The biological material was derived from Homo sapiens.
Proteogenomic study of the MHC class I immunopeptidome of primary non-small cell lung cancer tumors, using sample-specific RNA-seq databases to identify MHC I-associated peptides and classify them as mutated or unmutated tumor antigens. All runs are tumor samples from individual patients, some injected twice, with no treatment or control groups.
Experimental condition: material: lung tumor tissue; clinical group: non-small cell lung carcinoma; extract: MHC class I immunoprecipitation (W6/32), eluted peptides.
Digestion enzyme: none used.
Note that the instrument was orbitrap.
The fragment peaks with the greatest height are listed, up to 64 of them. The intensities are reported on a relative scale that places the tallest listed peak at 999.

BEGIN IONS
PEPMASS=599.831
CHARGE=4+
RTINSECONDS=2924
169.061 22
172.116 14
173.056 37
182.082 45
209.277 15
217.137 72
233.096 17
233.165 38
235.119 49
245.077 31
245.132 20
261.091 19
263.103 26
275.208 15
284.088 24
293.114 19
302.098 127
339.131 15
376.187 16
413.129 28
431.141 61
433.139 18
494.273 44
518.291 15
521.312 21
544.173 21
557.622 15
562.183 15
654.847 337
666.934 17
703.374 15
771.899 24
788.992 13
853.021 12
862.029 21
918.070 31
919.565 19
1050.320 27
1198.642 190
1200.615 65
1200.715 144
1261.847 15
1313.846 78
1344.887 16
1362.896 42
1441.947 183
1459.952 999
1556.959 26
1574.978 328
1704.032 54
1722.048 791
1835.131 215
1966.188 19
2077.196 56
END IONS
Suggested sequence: (ac)-SGDEMIFDPTMSKKKKKKKK
Chance of being right: 90%
PTMs: acetylation on the N-terminus
Formula: C105H182N28O31S2
Calculated mass: 2395.2967 Da
Matched intensity: 73%
Bonds covered: 9 of 19
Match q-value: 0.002
Protein: Eukaryotic translation initiation factor 2 subunit 2 (EIF2S2, P20042)
Protein positions: 2-21
Species: Homo sapiens
Stretches of unproven order: S1-D3, M11-K18
Identified fragments:
| m/z | ion |
|---|---|
| 169.061 | b2-H2O+ |
| 173.056 | int. GD |
| 217.137 | int. MI-CO |
| 233.096 | int. TM |
| 245.077 | int. DE |
| 245.132 | int. MI |
| 261.091 | int. EM |
| 263.103 | int. FD |
| 275.208 | y2+ |
| 284.088 | b3-H2O+ |
| 302.098 | b3+ |
| 376.187 | int. IFD |
| 413.129 | b4-H2O+ |
| 431.141 | b4+ |
| 433.139 | int. GDEM |
| 544.173 | b5-H2O+ |
| 562.183 | b5+ |
| 853.021 | y14-NH3++ |
| 918.070 | y15++ |
| 1261.847 | y10+ |
| 1344.887 | y11-H2O+ |
| 1362.896 | y11+ |
| 1441.947 | y12-H2O+ |
| 1459.952 | y12+ |
| 1556.959 | y13-H2O+ |
| 1574.978 | y13+ |
| 1704.032 | y14-H2O+ |
| 1722.048 | y14+ |
| 1835.131 | y15+ |
| 1966.188 | y16+ |
| 2077.196 | y17-H2O+ |